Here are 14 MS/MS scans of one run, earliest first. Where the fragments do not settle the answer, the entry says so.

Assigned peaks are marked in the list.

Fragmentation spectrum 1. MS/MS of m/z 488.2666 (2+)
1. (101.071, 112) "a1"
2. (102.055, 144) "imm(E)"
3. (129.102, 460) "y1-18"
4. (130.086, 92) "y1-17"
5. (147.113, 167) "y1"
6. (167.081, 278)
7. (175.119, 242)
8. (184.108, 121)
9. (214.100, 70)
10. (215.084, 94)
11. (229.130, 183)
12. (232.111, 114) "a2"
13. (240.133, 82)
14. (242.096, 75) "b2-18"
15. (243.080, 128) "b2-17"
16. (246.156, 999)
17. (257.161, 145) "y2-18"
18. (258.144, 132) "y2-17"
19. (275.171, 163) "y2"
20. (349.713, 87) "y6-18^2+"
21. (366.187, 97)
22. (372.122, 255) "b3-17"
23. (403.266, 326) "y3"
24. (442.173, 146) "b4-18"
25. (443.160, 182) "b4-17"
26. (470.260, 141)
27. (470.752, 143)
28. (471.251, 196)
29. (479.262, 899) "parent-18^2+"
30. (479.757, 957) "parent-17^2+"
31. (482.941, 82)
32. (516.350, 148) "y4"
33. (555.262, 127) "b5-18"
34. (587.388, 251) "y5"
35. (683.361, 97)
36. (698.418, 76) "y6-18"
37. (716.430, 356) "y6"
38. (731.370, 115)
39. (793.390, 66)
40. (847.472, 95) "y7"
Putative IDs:
1. QMEAIKQK, almost certain
Calculated monoisotopic mass: 974.5219 Da
Matched intensity: 65%
Taxon: Akkermansia muciniphila
Order not shown by the fragments: none

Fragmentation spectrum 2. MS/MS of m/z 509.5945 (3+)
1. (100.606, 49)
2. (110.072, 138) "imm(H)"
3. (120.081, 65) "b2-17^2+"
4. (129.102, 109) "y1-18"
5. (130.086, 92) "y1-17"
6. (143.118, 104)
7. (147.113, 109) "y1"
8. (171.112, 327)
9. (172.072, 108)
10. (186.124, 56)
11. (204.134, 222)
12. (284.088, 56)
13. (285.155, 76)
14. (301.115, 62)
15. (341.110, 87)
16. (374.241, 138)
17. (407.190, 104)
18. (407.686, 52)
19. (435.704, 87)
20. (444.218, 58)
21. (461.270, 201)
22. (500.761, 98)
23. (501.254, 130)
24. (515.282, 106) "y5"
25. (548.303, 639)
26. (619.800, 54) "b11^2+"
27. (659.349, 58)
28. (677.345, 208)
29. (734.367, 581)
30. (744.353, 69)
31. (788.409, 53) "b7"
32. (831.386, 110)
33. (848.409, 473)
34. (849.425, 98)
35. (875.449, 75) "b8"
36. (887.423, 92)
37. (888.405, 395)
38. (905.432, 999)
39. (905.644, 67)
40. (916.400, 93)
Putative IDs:
1. RVNAFAESHPEAAK, highly likely
Calculated monoisotopic mass: 1525.7637 Da
Matched intensity: 12%
Taxon: Akkermansia muciniphila
Order not shown by the fragments: R1-E7, P10-E11
Probable second peptide in the scan: LGNGESSGLGK/2 at m/z 509.76, with b2 171.112; y2 204.134; b3 285.155; y4 374.241; y5 461.270; y6 548.303; y7 677.345; y8 734.367; y9 848.409; y10 905.432

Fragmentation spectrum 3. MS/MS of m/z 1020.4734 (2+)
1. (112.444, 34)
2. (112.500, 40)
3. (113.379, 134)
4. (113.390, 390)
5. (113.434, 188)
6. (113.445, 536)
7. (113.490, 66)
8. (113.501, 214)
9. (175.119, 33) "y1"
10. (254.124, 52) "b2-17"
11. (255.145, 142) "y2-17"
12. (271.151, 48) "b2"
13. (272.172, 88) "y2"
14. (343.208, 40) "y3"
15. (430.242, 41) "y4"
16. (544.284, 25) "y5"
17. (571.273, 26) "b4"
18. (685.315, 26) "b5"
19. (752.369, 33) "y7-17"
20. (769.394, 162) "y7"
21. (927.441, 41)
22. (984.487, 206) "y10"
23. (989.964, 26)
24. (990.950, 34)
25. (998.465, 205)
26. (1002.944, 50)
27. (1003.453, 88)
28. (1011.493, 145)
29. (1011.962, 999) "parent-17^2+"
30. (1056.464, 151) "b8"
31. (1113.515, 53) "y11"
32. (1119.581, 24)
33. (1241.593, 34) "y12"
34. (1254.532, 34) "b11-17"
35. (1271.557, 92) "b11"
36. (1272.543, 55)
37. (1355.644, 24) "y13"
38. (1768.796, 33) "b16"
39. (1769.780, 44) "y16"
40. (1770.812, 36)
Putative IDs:
1. NRWNNNQEGGTPQNSAPR, almost certain
Calculated monoisotopic mass: 2038.9318 Da
Matched intensity: 51%
Taxon: Akkermansia muciniphila
Order not shown by the fragments: N1-R2, W3-N4, G9-T11, P12-Q13

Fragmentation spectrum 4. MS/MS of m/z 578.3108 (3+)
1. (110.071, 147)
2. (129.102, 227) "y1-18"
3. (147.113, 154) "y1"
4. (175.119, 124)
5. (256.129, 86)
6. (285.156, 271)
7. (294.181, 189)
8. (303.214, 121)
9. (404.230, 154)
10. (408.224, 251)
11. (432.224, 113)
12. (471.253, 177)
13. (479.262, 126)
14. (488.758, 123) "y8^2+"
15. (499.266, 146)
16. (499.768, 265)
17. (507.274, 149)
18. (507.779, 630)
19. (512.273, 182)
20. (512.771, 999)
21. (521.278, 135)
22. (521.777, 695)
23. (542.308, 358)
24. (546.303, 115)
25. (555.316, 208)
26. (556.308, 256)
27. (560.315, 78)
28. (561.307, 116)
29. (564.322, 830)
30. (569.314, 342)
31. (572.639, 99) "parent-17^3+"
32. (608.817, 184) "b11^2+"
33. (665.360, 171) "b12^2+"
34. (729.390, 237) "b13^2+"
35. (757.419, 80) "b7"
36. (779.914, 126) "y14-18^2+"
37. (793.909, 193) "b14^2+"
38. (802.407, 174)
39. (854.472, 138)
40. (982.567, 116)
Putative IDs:
1. RLLSGTESRSEIQEK, highly likely
Calculated monoisotopic mass: 1731.9115 Da
Matched intensity: 17%
Taxon: Akkermansia muciniphila
Order not shown by the fragments: R1-E7, S8-E11

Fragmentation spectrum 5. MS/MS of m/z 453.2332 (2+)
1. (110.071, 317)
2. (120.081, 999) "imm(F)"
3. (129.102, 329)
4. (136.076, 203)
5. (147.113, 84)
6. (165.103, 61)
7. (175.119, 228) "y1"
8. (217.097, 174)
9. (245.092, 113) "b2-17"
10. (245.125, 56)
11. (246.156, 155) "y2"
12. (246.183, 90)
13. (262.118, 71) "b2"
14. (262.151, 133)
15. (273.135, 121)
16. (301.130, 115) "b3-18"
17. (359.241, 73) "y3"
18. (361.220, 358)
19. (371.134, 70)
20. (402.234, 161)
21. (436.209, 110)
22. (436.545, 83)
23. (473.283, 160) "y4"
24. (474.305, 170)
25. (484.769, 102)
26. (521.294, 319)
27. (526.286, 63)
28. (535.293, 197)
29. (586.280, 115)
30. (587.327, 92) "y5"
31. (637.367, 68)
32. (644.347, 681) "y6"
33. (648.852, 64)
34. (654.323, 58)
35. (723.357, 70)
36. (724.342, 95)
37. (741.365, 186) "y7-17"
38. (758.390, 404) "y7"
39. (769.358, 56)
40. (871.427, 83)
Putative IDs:
1. FNGNNIAR, almost certain
Calculated monoisotopic mass: 904.4515 Da
Matched intensity: 46%
Taxon: Akkermansia muciniphila
Order not shown by the fragments: none

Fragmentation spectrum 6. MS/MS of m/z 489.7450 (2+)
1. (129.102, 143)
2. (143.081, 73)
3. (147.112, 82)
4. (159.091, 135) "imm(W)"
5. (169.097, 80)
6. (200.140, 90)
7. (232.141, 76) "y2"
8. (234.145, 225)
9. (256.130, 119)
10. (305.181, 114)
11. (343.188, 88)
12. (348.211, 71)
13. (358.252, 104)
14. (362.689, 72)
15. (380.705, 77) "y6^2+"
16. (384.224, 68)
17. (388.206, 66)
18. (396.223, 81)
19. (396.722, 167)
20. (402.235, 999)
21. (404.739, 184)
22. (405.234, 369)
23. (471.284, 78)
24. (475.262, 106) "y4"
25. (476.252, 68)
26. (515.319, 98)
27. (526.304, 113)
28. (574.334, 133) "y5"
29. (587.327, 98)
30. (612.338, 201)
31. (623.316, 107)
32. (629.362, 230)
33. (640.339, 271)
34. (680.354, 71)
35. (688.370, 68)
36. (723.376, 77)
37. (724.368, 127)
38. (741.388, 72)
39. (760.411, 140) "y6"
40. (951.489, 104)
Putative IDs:
1. SMWVKDGR, highly likely
Calculated monoisotopic mass: 977.4753 Da
Matched intensity: 12%
Taxon: Akkermansia muciniphila
Order not shown by the fragments: S1-M2, K5-D6, G7-R8

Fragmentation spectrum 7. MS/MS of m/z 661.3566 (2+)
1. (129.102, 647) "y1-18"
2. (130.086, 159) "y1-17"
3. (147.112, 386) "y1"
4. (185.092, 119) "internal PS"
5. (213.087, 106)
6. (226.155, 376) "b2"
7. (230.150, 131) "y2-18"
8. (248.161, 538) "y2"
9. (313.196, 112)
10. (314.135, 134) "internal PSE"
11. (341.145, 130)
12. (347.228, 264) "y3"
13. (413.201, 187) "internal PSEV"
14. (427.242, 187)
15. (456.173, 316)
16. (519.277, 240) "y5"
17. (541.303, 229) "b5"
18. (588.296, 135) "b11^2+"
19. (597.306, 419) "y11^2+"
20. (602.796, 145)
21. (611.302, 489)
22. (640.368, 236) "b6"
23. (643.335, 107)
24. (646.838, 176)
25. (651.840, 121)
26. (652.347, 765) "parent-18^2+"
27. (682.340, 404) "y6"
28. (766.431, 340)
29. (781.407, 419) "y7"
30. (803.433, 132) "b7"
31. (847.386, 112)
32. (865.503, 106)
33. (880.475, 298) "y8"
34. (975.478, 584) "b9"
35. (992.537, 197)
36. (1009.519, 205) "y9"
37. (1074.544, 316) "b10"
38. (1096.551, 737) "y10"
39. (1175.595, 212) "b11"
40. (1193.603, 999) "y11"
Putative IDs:
1. KPSEVVYGDVTK, almost certain
Calculated monoisotopic mass: 1320.6925 Da
Matched intensity: 78%
Taxon: Akkermansia muciniphila
Order not shown by the fragments: G8-D9

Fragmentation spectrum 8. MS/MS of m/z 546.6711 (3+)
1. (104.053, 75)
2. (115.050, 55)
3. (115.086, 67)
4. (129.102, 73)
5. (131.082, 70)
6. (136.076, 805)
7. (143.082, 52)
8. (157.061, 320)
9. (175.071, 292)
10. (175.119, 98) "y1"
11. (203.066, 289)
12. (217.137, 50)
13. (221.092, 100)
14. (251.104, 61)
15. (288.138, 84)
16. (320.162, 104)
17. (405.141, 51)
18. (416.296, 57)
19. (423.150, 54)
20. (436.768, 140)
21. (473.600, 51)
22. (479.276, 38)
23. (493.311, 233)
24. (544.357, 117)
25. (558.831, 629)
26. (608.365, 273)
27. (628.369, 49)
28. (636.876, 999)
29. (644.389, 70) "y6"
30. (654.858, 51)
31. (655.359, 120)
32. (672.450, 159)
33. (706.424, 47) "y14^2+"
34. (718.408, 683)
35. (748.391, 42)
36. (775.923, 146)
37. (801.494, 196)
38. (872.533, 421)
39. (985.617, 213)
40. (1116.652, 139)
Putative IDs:
1. LLEGKVGVVVGVANKR, about even
Probable second peptide in the scan: SDYGVMLAEKQKLR/3 at m/z 546.63, with b2 203.066; y3 416.296; b4 423.150; y4 544.357; y5 672.450; y6 801.494; y7 872.533; y8 985.617; y9 1116.652

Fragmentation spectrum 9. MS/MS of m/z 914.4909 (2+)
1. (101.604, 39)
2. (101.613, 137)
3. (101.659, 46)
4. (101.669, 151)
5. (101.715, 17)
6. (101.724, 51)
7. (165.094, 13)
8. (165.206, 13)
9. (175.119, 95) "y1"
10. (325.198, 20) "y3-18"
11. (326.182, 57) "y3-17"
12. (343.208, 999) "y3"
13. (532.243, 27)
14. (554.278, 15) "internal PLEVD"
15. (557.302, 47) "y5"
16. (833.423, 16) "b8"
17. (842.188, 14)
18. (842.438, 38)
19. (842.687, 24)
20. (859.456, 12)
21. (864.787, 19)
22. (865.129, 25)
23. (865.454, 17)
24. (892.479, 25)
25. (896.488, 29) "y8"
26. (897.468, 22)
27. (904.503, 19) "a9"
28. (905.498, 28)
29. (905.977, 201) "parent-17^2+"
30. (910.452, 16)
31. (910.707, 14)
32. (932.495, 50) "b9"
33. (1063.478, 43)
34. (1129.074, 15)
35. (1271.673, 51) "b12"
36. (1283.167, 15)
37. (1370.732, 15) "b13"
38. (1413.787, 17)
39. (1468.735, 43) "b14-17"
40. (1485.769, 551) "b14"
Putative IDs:
1. RVGGATYQVPLEVDPAR, highly likely
Calculated monoisotopic mass: 1826.9639 Da
Matched intensity: 72%
Taxon: Akkermansia muciniphila
Order not shown by the fragments: R1-Q8, P10-E12, P15-A16

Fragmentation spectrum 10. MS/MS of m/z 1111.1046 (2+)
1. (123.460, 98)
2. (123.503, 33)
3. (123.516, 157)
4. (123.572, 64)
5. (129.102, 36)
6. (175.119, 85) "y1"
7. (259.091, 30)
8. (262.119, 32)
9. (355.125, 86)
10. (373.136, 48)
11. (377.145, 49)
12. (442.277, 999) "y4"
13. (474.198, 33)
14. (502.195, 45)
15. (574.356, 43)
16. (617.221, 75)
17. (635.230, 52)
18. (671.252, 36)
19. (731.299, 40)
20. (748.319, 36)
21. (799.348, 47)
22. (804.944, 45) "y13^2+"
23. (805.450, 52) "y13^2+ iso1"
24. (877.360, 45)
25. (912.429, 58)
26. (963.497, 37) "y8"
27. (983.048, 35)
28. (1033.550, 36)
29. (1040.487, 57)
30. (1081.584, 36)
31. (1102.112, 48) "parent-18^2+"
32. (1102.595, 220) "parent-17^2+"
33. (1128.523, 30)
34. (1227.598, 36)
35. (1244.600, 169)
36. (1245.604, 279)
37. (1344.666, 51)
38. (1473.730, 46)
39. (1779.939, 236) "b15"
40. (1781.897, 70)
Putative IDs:
1. GAELLEKFLKEYRSDPVAR, about even

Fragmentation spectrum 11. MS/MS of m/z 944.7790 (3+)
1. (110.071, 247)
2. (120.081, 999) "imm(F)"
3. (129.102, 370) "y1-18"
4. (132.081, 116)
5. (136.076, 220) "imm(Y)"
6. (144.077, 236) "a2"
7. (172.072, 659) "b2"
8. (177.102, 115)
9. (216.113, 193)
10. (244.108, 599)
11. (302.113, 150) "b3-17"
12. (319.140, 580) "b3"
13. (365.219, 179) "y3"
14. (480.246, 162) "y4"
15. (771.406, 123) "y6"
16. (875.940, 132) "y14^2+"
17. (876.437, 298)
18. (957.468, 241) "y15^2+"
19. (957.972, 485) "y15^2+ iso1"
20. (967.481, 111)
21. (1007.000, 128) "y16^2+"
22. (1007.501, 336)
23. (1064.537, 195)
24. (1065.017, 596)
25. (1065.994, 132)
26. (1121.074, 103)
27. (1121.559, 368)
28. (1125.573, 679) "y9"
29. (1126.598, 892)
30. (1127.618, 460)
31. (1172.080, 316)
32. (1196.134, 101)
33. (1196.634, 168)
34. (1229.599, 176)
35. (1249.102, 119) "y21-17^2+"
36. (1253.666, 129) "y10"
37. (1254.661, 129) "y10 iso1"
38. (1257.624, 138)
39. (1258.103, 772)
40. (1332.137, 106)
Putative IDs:
1. NGFGDTLDVYGYNYKPWAYKDFAK, highly likely
Calculated monoisotopic mass: 2831.3231 Da
Matched intensity: 47%
Taxon: Akkermansia muciniphila
Order not shown by the fragments: N1-G2, G4-D8, G11-Y14, P16-A18, Y19-K20, F22-K24

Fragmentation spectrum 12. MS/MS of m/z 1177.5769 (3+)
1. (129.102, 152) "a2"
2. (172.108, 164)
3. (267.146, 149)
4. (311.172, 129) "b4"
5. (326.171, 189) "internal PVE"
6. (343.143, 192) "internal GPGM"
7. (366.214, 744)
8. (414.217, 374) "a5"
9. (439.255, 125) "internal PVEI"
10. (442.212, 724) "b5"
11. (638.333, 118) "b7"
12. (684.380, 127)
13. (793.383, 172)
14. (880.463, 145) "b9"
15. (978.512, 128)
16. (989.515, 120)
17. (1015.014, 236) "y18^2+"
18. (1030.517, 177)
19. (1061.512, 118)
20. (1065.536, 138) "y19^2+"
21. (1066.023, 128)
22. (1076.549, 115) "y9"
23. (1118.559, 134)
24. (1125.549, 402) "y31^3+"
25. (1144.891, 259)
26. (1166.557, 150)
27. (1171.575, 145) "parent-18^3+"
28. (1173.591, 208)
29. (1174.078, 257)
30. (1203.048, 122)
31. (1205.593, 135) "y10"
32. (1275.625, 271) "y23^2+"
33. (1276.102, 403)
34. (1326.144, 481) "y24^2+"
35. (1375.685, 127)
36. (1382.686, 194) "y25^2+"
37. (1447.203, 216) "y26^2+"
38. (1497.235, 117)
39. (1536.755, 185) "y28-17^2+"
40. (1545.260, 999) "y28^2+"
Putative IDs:
1. VGPGMPVEITGFSETPNVGDELVEMENERAAKK, highly likely
Calculated monoisotopic mass: 3529.7069 Da
Matched intensity: 60%
Taxon: Akkermansia muciniphila
Order not shown by the fragments: V1-G2, P3-G4, P6-V7, G11-E14, P16-V23, M25-K33

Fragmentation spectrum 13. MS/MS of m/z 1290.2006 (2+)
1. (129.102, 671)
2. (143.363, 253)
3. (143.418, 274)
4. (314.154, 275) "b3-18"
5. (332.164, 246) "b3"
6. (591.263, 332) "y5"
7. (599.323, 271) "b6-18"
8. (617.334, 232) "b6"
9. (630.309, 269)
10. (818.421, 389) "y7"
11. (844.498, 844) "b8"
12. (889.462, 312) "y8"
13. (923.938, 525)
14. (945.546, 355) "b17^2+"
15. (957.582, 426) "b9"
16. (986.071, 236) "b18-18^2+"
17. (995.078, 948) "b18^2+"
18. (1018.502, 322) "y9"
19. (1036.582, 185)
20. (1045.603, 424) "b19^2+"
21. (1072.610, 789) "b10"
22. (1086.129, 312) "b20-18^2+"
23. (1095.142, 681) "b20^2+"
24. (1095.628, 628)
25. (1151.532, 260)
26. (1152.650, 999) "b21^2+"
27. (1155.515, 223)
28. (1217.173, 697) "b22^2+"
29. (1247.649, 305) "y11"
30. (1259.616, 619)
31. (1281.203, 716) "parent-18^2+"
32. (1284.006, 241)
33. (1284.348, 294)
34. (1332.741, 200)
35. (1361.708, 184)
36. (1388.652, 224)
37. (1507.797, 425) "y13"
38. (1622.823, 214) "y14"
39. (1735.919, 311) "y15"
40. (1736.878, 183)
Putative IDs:
1. MSLLTAKVLDFLTKEAKVTVDEQ, almost certain
Calculated monoisotopic mass: 2578.3928 Da
Matched intensity: 68%
Taxon: Akkermansia muciniphila
Order not shown by the fragments: M1-L3, L4-A6, K7-V8, F11-L12, T13-K14

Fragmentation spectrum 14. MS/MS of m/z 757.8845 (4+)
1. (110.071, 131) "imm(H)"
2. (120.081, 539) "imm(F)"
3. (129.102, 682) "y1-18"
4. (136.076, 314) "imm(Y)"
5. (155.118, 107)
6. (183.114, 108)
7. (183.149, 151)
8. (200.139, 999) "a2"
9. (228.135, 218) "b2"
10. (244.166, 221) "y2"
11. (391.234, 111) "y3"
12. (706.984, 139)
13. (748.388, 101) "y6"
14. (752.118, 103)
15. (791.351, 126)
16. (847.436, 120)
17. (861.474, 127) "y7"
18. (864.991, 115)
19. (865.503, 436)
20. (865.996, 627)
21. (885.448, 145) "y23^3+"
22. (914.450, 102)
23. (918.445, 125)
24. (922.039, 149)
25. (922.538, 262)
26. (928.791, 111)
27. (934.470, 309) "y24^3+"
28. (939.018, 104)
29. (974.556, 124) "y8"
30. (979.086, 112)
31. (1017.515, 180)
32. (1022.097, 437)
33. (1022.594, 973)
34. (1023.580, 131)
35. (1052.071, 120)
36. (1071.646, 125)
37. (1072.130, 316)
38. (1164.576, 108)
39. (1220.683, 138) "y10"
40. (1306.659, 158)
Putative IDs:
1. NIFDTDAFAKYAADHQFVLLELDFPK, highly likely
Calculated monoisotopic mass: 3027.5018 Da
Matched intensity: 43%
Taxon: Akkermansia muciniphila
Order not shown by the fragments: N1-I2, D4-Q16, F17-V18, E21-D23, P25-K26

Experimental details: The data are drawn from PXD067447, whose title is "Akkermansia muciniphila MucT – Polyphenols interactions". Sample organism: Akkermansia muciniphila ATCC BAA-835. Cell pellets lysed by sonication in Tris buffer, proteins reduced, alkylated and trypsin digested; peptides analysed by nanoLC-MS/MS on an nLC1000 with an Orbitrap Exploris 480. The sample: strain: MucT (ATCC BAA-835); material: cells; medium: basal medium; treatment: vehicle control; time: 21 h. Digest: trypsin. Instrument: Orbitrap Exploris 480; fragmentation: HCD.